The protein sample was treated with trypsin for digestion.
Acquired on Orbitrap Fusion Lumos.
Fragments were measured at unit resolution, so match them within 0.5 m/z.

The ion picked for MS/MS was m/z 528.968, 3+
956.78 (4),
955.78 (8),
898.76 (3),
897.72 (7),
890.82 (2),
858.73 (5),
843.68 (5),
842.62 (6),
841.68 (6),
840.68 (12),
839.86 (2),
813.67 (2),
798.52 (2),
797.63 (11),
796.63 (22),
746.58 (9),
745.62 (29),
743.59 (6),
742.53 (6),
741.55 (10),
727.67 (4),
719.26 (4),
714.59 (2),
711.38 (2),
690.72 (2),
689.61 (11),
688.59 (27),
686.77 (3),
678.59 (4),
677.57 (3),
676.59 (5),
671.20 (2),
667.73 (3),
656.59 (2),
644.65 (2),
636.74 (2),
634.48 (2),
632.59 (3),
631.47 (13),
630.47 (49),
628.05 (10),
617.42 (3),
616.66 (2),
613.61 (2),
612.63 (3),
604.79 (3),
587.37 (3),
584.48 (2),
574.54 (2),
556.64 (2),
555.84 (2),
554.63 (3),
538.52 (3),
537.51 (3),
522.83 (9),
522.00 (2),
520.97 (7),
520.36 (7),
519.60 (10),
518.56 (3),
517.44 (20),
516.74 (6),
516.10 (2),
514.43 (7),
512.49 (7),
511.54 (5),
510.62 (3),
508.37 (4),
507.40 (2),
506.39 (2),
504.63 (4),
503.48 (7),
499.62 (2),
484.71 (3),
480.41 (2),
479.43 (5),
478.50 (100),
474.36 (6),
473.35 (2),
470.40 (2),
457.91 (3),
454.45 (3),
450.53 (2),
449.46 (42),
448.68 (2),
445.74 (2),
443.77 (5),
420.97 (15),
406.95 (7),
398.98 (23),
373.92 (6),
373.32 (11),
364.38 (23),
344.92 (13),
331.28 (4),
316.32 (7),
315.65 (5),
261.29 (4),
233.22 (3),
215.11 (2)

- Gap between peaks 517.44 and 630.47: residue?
  Gap: 113.03 | Match: leucine or isoleucine (L/I) | Residue mass: 113.08

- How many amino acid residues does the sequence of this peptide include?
  Residue count: 14.

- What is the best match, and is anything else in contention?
  HHELLPIGPLFPSK (prob. 99%)

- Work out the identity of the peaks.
  y6+ at 688.59 | y6++ at 344.92 | y7+ at 745.62 | y7++ at 373.32 | y8+ at 858.73 | y9+ at 955.78 | b4+ at 517.44 | b5+ at 630.47 | b7+ at 840.68 | b8+ at 897.72 | b8++ at 449.46 | b11++ at 628.05 | b6++ or y7-H2O++ at 364.38 | b7++ or y8-H2O++ at 420.97 | y4+ or y9++ at 478.50 | b4+ M+1 at 518.56 | b5+ M+1 at 631.47 | y6+ M+1 at 689.61 | y7+ M+1 at 746.58 | b8+ M+1 at 898.76 | y9+ M+1 at 956.78

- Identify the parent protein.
  Uncharacterized protein (SELMODRAFT_12778, D8SWH8), residues 150 to 163; the same sequence is also encoded elsewhere (other genes: 2).